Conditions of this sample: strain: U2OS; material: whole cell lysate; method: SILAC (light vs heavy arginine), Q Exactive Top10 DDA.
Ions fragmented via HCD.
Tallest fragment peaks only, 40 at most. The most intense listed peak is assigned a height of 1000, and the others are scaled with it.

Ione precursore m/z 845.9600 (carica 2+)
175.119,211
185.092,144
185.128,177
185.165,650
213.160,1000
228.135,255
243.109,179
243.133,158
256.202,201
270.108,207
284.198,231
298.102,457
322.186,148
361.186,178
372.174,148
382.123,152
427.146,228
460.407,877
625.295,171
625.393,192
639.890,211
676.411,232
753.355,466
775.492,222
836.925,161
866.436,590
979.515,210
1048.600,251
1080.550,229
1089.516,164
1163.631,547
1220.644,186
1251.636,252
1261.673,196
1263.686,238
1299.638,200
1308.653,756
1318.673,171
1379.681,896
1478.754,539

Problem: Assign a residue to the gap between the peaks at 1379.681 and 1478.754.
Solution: Between the peaks lies a gap of 99.073, matching valine (V), for which the residue mass is 99.068.

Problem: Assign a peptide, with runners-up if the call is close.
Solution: VIVAGGNTLIQSFTDR - near certain, 99%

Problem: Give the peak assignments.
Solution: 175.119 is y1 | 185.165 is a2 | 213.160 is b2 | 228.135 is internal-VAG | 284.198 is internal-IVA | 625.295 is y5 | 753.355 is y6 | 866.436 is y7 | 979.515 is y8 | 1048.600 is b11-18 | 1080.550 is y9 | 1251.636 is y11 | 1308.653 is y12 | 1379.681 is y13 | 1478.754 is y14